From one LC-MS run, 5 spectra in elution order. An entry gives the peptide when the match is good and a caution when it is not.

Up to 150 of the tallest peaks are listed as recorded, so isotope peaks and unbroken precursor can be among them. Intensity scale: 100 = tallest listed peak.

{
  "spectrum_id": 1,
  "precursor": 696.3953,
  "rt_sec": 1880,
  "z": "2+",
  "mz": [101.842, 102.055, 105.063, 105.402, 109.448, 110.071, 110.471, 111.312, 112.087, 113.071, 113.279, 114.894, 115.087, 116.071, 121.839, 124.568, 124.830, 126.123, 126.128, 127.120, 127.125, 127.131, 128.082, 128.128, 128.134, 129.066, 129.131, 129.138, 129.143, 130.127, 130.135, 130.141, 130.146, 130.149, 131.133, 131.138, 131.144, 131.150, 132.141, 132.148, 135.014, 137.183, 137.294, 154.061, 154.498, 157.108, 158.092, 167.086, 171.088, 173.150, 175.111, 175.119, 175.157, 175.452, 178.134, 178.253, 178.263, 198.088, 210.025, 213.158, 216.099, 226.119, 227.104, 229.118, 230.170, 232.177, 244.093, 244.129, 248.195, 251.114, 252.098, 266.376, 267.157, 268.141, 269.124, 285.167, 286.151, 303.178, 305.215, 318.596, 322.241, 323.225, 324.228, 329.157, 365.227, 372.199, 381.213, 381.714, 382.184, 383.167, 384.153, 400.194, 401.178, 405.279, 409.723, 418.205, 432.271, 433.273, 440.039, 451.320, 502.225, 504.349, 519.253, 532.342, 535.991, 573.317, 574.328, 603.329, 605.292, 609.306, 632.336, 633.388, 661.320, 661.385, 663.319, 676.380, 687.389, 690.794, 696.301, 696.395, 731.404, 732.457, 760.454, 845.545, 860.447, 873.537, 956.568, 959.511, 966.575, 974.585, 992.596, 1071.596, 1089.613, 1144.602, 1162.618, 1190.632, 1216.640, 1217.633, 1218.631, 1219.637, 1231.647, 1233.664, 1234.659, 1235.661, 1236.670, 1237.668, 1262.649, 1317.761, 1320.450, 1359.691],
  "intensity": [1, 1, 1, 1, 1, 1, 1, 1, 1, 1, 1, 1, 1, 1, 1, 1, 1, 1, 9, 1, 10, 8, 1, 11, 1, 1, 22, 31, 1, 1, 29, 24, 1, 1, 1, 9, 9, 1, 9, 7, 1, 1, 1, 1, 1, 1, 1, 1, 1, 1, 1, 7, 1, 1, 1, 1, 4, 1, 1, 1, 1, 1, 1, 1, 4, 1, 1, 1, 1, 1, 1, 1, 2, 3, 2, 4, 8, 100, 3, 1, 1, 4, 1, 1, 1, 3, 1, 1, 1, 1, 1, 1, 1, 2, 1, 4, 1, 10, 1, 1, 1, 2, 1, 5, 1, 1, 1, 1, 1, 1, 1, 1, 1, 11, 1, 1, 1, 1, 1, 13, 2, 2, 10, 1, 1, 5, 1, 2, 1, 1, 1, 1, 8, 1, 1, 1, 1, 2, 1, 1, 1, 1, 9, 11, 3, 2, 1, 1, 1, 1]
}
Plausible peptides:
* [+304.2071]-QVEVLTN[+0.9840]QR (99%)
Modifications: a TMTpro tag on the N-terminus and deamidation on N7; Calculated monoisotopic mass: 1390.7741 Da; Matched intensity: 81%
Fragment matches: 175.119 (y1) | 303.178 (y2) | 418.205 (y3) | 519.253 (y4) | 632.336 (y5) | 731.404 (y6) | 860.447 (y7) | 959.511 (y8) | 433.273 (b1) | 532.342 (b2) | 661.385 (b3) | 760.454 (b4) | 873.537 (b5) | 974.585 (b6) | 1089.613 (b7) | 157.108 (y1-H2O) | 158.092 (y1-NH3) | 285.167 (y2-H2O) | 286.151 (y2-NH3) | 400.194 (y3-H2O) | 401.178 (y3-NH3) | 502.225 (y4-NH3) | 956.568 (b6-H2O) | 1071.596 (b7-H2O) | 405.279 (a1) | 504.349 (a2) | 633.388 (a3) | 732.457 (a4) | 845.545 (a5) | 687.389 (parent-H2O²⁺) | 696.395 (parent²⁺) | 213.158 (VL internal) | 216.099 (N[+0.9840]Q-CO internal) | 229.118 (VE internal) | 244.093 (N[+0.9840]Q internal) | 102.055 (immonium E) | 112.087 (immonium R-NH3) | 305.215 (whole tag) | 126.123 (reporter ion) | 126.128 (reporter ion) | 127.120 (reporter ion) | 127.125 (reporter ion) | 127.131 (reporter ion) | 128.128 (reporter ion) | 128.134 (reporter ion) | 129.131 (reporter ion) | 129.138 (reporter ion) | 129.143 (reporter ion) | 130.135 (reporter ion) | 130.141 (reporter ion) | 130.146 (reporter ion) | 131.133 (reporter ion) | 131.138 (reporter ion) | 131.144 (reporter ion) | 131.150 (reporter ion) | 132.141 (reporter ion) | 132.148 (reporter ion)

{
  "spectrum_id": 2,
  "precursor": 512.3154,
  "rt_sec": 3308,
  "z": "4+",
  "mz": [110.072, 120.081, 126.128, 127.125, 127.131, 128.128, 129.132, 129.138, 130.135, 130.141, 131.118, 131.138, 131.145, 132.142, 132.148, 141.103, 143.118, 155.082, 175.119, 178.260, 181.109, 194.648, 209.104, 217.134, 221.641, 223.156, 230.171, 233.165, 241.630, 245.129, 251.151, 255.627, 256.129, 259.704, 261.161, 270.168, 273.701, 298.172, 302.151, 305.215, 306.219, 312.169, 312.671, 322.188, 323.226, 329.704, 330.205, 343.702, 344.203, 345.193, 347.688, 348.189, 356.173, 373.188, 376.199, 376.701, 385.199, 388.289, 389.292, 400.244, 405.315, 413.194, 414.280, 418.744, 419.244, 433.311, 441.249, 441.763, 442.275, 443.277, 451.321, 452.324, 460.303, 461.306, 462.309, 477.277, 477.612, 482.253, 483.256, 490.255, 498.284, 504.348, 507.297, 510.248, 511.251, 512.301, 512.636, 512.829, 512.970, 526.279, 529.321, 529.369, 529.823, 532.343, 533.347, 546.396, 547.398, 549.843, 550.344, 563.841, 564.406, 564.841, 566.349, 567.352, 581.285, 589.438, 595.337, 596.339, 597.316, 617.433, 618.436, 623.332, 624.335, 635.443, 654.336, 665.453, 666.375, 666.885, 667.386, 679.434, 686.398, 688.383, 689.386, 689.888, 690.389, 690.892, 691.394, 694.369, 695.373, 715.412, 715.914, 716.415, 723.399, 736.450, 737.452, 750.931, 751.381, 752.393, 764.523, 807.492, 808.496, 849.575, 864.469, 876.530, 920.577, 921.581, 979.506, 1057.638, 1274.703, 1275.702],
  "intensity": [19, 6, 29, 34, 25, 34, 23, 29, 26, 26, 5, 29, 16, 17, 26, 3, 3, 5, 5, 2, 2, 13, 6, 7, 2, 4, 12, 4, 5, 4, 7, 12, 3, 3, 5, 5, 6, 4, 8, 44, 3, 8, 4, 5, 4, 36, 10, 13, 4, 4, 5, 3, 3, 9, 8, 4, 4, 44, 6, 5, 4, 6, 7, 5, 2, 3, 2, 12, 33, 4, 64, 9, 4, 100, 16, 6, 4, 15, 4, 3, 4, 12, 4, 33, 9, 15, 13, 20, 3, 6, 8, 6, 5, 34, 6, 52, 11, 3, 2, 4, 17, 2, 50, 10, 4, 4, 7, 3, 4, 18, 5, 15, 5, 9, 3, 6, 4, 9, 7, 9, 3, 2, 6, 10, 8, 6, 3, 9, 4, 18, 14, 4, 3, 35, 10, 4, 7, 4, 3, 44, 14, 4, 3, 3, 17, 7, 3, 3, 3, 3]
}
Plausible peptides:
* IK[+304.2071]APGFAHLAGLDK[+304.2071] (99%)
Modifications: a TMTpro tag on K2 and a TMTpro tag on K14; Calculated monoisotopic mass: 2045.2283 Da; Matched intensity: 55%
Fragment matches: 451.321 (y1) | 566.349 (y2) | 679.434 (y3) | 736.450 (y4) | 807.492 (y5) | 920.577 (y6) | 1057.638 (y7) | 529.321 (y7²⁺) | 666.885 (y10²⁺) | 715.412 (y11²⁺) | 477.277 (y11³⁺) | 750.931 (y12²⁺) | 546.396 (b2) | 273.701 (b2²⁺) | 617.433 (b3) | 563.841 (b8²⁺) | 433.311 (y1-H2O) | 529.369 (b2-NH3) | 589.438 (a3) | 302.151 (PGF internal) | 322.188 (AHL internal) | 356.173 (FAH internal) | 373.188 (APGF internal) | 413.194 (GFAH internal) | 510.248 (PGFAH internal) | 623.332 (PGFAHL internal) | 110.072 (immonium H) | 120.081 (immonium F) | 305.215 (whole tag) | 126.128 (reporter ion) | 127.125 (reporter ion) | 127.131 (reporter ion) | 128.128 (reporter ion) | 129.132 (reporter ion) | 129.138 (reporter ion) | 130.135 (reporter ion) | 130.141 (reporter ion) | 131.138 (reporter ion) | 131.145 (reporter ion) | 132.142 (reporter ion) | 132.148 (reporter ion) | 306.219 (whole tag+i) | 452.324 (y1+i) | 477.612 (y11³⁺+i) | 511.251 (PGFAH internal+i) | 529.823 (y7²⁺+i) | 547.398 (b2+i) | 567.352 (y2+i) | 618.436 (b3+i) | 624.335 (PGFAHL internal+i) | 667.386 (y10²⁺+i) | 715.914 (y11²⁺+i) | 716.415 (y11²⁺+2i) | 737.452 (y4+i) | 808.496 (y5+i) | 921.581 (y6+i)

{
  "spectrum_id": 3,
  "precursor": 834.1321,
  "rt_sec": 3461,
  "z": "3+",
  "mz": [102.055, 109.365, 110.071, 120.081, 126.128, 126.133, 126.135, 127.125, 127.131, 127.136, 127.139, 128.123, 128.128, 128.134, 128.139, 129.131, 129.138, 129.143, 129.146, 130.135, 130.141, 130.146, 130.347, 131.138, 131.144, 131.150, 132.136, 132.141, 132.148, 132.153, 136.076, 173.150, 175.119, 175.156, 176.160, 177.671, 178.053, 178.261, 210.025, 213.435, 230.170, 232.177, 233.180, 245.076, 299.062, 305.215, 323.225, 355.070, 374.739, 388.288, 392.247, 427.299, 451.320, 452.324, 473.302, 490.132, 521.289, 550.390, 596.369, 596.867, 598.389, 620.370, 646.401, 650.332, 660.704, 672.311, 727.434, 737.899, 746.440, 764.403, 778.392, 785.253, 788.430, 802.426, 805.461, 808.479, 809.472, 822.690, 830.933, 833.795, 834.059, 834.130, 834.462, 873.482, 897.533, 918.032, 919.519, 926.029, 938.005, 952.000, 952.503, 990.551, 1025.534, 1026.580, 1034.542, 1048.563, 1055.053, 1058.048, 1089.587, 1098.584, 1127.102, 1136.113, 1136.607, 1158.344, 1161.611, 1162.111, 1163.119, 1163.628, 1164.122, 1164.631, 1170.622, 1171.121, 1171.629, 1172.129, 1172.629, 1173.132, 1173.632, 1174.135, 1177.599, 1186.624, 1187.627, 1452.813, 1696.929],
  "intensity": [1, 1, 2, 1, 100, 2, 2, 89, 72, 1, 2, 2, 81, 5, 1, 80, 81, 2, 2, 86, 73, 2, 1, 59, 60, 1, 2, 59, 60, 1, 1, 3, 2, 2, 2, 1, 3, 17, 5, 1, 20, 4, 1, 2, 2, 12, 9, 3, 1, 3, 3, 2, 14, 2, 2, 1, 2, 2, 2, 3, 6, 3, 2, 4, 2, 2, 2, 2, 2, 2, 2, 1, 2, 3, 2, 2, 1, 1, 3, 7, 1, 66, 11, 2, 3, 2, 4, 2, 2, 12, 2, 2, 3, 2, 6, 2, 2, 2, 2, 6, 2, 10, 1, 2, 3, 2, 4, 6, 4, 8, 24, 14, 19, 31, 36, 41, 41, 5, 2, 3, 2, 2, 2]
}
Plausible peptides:
* [+304.2071]-SEEQLK[+304.2071]EEGIEFK[+304.2071] with a sodium ion in place of a proton (+21.982 Da); the site is not settled (90%)
Fragment matches: 451.320 (y1) | 598.389 (y2) | 727.434 (y3) | 897.533 (y5) | 1048.563 (y6) | 1177.599 (y7) | 805.461 (y8²⁺) | 926.029 (y10²⁺) | 990.551 (y11²⁺) | 660.704 (y11³⁺) | 392.247 (b1) | 521.289 (b2) | 650.332 (b3) | 778.392 (b4) | 1452.813 (b7) | 802.426 (b8²⁺) | 830.933 (b9²⁺) | 952.000 (b11²⁺) | 1025.534 (b12²⁺) | 834.130 (parent³⁺) | 102.055 (immonium E) | 120.081 (immonium F) | 305.215 (whole tag) | 126.128 (reporter ion) | 126.133 (reporter ion) | 126.135 (reporter ion) | 127.125 (reporter ion) | 127.131 (reporter ion) | 127.136 (reporter ion) | 127.139 (reporter ion) | 128.123 (reporter ion) | 128.128 (reporter ion) | 128.134 (reporter ion) | 128.139 (reporter ion) | 129.131 (reporter ion) | 129.138 (reporter ion) | 129.143 (reporter ion) | 129.146 (reporter ion) | 130.135 (reporter ion) | 130.141 (reporter ion) | 130.146 (reporter ion) | 131.138 (reporter ion) | 131.144 (reporter ion) | 131.150 (reporter ion) | 132.136 (reporter ion) | 132.141 (reporter ion) | 132.148 (reporter ion) | 132.153 (reporter ion) | 452.324 (y1+i) | 834.462 (parent³⁺+i) | 952.503 (b11²⁺+i)

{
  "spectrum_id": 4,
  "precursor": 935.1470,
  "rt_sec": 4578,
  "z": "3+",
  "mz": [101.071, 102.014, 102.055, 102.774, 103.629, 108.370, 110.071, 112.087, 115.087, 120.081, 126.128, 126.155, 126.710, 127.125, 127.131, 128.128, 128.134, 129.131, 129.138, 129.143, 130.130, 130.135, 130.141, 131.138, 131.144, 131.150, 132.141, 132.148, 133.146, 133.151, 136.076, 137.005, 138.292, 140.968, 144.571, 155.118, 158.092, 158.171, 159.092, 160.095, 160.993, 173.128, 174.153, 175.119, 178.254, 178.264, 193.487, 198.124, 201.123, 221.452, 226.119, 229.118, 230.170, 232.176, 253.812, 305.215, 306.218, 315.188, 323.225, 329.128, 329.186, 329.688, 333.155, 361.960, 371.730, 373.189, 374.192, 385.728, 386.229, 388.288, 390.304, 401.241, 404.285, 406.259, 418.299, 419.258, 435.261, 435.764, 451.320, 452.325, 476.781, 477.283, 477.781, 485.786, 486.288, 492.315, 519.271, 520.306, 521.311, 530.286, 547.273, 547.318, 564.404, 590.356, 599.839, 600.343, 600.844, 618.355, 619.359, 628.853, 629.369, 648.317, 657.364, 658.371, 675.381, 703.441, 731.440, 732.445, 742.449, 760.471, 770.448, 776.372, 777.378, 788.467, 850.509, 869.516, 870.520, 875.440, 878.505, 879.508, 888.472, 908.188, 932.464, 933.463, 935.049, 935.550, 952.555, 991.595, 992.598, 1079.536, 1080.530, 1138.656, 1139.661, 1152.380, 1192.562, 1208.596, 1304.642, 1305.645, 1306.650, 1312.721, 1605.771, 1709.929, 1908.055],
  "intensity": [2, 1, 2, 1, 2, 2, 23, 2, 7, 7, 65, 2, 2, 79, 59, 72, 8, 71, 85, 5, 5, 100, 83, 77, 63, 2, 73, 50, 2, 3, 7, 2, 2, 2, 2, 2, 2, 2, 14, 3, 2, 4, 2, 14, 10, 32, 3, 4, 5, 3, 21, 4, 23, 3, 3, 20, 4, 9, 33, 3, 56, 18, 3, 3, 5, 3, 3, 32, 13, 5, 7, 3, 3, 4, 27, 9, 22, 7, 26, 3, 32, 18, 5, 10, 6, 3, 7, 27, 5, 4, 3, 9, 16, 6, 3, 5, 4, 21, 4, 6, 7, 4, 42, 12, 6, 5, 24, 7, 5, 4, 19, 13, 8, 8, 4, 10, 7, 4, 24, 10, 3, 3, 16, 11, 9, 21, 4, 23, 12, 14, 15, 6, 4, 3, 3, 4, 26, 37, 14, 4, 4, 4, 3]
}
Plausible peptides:
* [+304.2071]-TNHLVTVEGGWPQFGVGAEIC[+57.0215]AR at M+1 (55%)
* [+304.2071]-TNHLVTVEGGWPQ[+0.9840]FGVGAEIC[+57.0215]AR (35%)
Fragment matches under the best match: 175.119 (y1) | 519.271 (y4) | 648.317 (y5) | 776.372 (y7) | 875.440 (y8) | 932.464 (y9) | 1079.536 (y10) | 1304.642 (y12) | 406.259 (b1) | 520.306 (b2) | 657.364 (b3) | 329.186 (b3²⁺) | 770.448 (b4) | 385.728 (b4²⁺) | 869.516 (b5) | 435.261 (b5²⁺) | 485.786 (b6²⁺) | 599.839 (b8²⁺) | 1312.721 (b10) | 158.092 (y1-NH3) | 952.555 (b6-H2O) | 476.781 (b6-H2O²⁺) | 492.315 (a2) | 629.369 (a3) | 742.449 (a4) | 173.128 (VT-CO internal) | 198.124 (PQ-CO internal) | 201.123 (VT internal) | 226.119 (PQ internal) | 229.118 (VE internal) | 333.155 (QFG internal) | 373.189 (PQF internal) | 101.071 (immonium Q) | 102.055 (immonium E) | 110.071 (immonium H) | 112.087 (immonium R-NH3) | 120.081 (immonium F) | 159.092 (immonium W) | 305.215 (whole tag) | 126.128 (reporter ion) | 127.125 (reporter ion) | 127.131 (reporter ion) | 128.128 (reporter ion) | 128.134 (reporter ion) | 129.131 (reporter ion) | 129.138 (reporter ion) | 129.143 (reporter ion) | 130.130 (reporter ion) | 130.135 (reporter ion) | 130.141 (reporter ion) | 131.138 (reporter ion) | 131.144 (reporter ion) | 131.150 (reporter ion) | 132.141 (reporter ion) | 132.148 (reporter ion) | 133.146 (reporter ion) | 133.151 (reporter ion) | 160.095 (immonium W+i) | 306.218 (whole tag+i) | 329.688 (b3²⁺+i) | 386.229 (b4²⁺+i) | 435.764 (b5²⁺+i) | 477.283 (b6-H2O²⁺+i) | 477.781 (b6-H2O²⁺+2i) | 486.288 (b6²⁺+i) | 521.311 (b2+i) | 600.343 (b8²⁺+i) | 600.844 (b8²⁺+2i) | 658.371 (b3+i) | 777.378 (y7+i) | 870.520 (b5+i) | 933.463 (y9+i) | 1080.530 (y10+i) | 1305.645 (y12+i) | 1306.650 (y12+2i)

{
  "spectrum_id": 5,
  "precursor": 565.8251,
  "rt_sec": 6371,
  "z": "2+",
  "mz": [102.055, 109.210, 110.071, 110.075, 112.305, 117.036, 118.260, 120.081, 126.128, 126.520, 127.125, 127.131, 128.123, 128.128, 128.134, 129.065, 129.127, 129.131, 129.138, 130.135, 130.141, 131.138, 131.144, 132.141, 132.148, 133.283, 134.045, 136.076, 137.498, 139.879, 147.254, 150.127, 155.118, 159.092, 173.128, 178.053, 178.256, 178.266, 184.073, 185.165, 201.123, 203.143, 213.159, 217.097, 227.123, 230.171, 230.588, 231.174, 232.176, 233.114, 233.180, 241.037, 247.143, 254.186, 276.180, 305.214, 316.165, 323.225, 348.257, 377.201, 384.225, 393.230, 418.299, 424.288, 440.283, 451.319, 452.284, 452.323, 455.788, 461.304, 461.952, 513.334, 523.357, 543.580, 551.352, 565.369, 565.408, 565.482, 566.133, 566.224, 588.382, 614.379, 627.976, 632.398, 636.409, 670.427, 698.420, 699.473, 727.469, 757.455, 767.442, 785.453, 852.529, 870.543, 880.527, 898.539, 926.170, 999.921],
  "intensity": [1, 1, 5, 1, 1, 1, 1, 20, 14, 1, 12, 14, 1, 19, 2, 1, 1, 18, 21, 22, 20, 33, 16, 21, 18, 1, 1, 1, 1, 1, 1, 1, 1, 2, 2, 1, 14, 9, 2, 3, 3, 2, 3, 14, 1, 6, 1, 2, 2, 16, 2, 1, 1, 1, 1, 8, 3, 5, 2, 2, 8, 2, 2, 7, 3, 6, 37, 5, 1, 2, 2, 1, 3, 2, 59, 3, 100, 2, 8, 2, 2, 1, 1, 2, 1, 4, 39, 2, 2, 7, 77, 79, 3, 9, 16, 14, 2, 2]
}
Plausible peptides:
* [+304.2071]-FVFSLVD (90%)
Modifications: a TMTpro tag on the N-terminus; Calculated monoisotopic mass: 1129.6344 Da; Matched intensity: 71%
Fragment matches: 233.114 (y2) | 452.284 (b1) | 551.352 (b2) | 698.420 (b3) | 785.453 (b4) | 898.539 (b5) | 767.442 (b4-H2O) | 880.527 (b5-H2O) | 424.288 (a1) | 523.357 (a2) | 670.427 (a3) | 757.455 (a4) | 870.543 (a5) | 173.128 (SL-CO internal) | 185.165 (LV-CO internal) | 201.123 (SL internal) | 213.159 (LV internal) | 247.143 (VF internal) | 120.081 (immonium F) | 305.214 (whole tag) | 126.128 (reporter ion) | 127.125 (reporter ion) | 127.131 (reporter ion) | 128.123 (reporter ion) | 128.128 (reporter ion) | 128.134 (reporter ion) | 129.127 (reporter ion) | 129.131 (reporter ion) | 129.138 (reporter ion) | 130.135 (reporter ion) | 130.141 (reporter ion) | 131.138 (reporter ion) | 131.144 (reporter ion) | 132.141 (reporter ion) | 132.148 (reporter ion)

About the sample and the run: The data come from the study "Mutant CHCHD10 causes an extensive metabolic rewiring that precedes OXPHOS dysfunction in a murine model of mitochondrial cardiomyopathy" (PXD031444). Organism of origin: Mus musculus. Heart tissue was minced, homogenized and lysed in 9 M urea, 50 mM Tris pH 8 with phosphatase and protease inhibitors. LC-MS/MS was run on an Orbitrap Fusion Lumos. Sample conditions: material: heart. The digesting enzyme was trypsin. Precursors were fragmented using HCD; instrument: Orbitrap Fusion Lumos.